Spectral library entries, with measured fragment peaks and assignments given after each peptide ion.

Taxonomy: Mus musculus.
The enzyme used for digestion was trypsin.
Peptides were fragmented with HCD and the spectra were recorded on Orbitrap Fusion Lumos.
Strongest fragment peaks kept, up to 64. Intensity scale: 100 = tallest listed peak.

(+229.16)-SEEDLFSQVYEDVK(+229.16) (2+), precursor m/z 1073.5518
1991.973  7
1990.970  6
1987.963  6
1916.933  3
1770.827  5 (b13)
1671.757  22 (b12)
1571.815  4 (y11)
1556.730  6 (b11)
1456.788  15 (y10)
1427.688  7 (b10)
1343.702  12 (y9)
1264.625  23 (b9)
1236.628  5 (a9)
1196.635  22 (y8)
1165.557  33 (b8)
1155.565  4
1147.546  17 (b8-H2O)
1137.559  12 (a8)
1109.604  8 (y7)
1092.577  4 (y7-NH3)
1064.545  9 (precursor-H2O^2+)
1054.524  9
1040.617  4
1037.498  18 (b7)
1026.973  5
1019.488  11 (b7-H2O)
981.545  17 (y6)
969.930  10
950.466  33 (b6)
938.430  5
922.471  11 (a6)
882.476  28 (y5)
828.371  7
819.366  4
803.398  40 (b5)
775.404  8 (a5)
719.413  14 (y4)
704.330  5
701.404  3 (y4-H2O)
690.314  100 (b4)
672.304  5 (b4-H2O)
635.374  6
618.330  5
590.371  18 (y3)
575.287  15 (b3)
547.293  8 (a3)
536.306  13
475.344  58 (y2)
473.329  15
446.245  14 (b2)
418.250  7 (a2)
376.276  43 (y1)
317.202  9 (b1)
289.207  6 (a1)
284.124  4
230.170  50 (whole tag)
188.160  4
186.153  4
178.205  12
178.199  10
173.149  4
169.097  5
141.102  4
120.081  8 (Imm-F)
Posterior probability: 99%

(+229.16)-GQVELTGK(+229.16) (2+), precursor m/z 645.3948
1135.663  100
1135.583  4
1134.666  75
1132.655  66
1131.655  46
1117.643  13
1116.652  4
1114.635  8
1113.648  3
1060.618  29
1003.597  8 (y7)
932.524  12
914.513  11 (b7)
875.539  26 (y6)
857.492  25 (b6)
839.478  4 (b6-H2O)
829.496  4 (a6)
813.466  5
776.471  36 (y5)
758.462  5 (y5-H2O)
756.445  40 (b5)
728.450  9 (a5)
647.428  37 (y4)
643.361  83 (b4)
636.881  9 (precursor-NH3^2+)
636.390  11 (precursor-H2O^2+)
628.329  7
627.346  14
623.382  9
618.348  6
617.382  5
615.366  14 (a4)
534.345  40 (y3)
530.330  10
516.314  8
514.319  28 (b3)
486.324  19 (a3)
447.313  4
433.297  33 (y2)
415.250  43 (b2)
401.287  5
387.255  19 (a2)
382.208  5
376.276  22 (y1)
358.161  13
288.203  25
287.192  18 (b1)
271.176  10
245.077  6
230.170  76 (whole tag)
229.118  5 (internal VE)
211.108  5 (internal VE-H2O)
201.123  6 (internal VE-CO)
197.128  4
188.160  4
186.153  4
183.112  4
178.205  27
178.198  9
176.160  4
175.119  24
173.149  5
158.092  8
156.113  3
Posterior probability: 99%

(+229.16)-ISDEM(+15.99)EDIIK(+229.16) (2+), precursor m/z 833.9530
1512.776  1
1511.778  1
1509.769  1
1448.780  13
1447.783  12
1445.772  11
1444.773  9
1430.762  3
1429.769  1
1427.754  2
1373.736  5
1361.746  1
1324.650  1 (y9)
1291.631  1 (b9)
1260.651  14 (y9-CH4SO)
1245.641  2
1242.641  2
1227.630  9 (b9-CH4SO)
1178.544  2 (b8)
1173.619  4 (y8-CH4SO)
1114.546  12 (b8-CH4SO)
1086.551  2
1065.461  6 (b7)
1058.593  8 (y7-CH4SO)
1050.436  1
1047.449  1 (b7-H2O)
1040.583  2
1001.462  33 (b7-CH4SO)
983.452  1
972.557  2
929.550  6 (y6-CH4SO)
915.427  1
886.436  4 (b6-CH4SO)
858.440  1
846.513  4 (y5)
828.503  1 (y5-H2O)
826.440  4
824.947  3 (precursor-H2O^2+)
801.953  100 (precursor-CH4SO^2+)
792.948  6
758.935  19
757.393  3 (b5-CH4SO)
717.471  6 (y4)
674.356  9 (b4)
659.216  1
646.361  7 (a4)
602.444  17 (y3)
588.356  2
557.385  1
545.314  21 (b3)
517.319  2 (a3)
489.360  11 (y2)
473.329  1
430.286  3 (b2)
402.291  1 (a2)
376.276  22 (y1)
343.254  11 (b1)
315.259  10 (a1)
301.243  1
230.170  29 (whole tag)
186.153  1
178.202  4
176.160  1
173.149  2
Posterior probability: 99%

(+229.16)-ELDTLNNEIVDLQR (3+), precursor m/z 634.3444
1159.585  5
1101.570  6
1084.545  6
999.584  3
987.531  6
986.523  4 (y8)
976.554  23
948.560  5
916.500  14
915.498  12 (b6)
872.483  7 (y7)
863.470  88
835.475  14
819.483  5
801.455  23 (b5)
783.445  4 (b5-H2O)
773.460  7 (a5)
743.441  28 (y6)
700.408  88
700.362  4
688.371  55 (b4)
672.412  7
670.361  16 (b4-H2O)
660.376  7 (a4)
644.381  3
644.345  7
630.357  46 (y5)
612.382  23
601.339  44
595.357  4
587.324  49 (b3)
573.344  7
531.289  22 (y4)
507.264  4
488.255  21
475.346  3
472.297  7 (b2)
460.261  4
416.262  27 (y3)
386.742  4
376.275  11
359.213  15 (b1)
358.136  4 (internal NNE)
328.186  4 (internal IVD)
303.177  4 (y2)
286.151  8 (y2-NH3)
276.101  100
249.160  4
244.093  6
230.170  9 (whole tag)
229.118  3
229.093  4
228.134  3
226.082  6
215.139  4
212.066  5
201.123  8
179.048  35
178.203  80
178.197  5
175.119  17 (y1)
158.092  4 (y1-NH3)
136.076  19
120.081  6
Posterior probability: 99%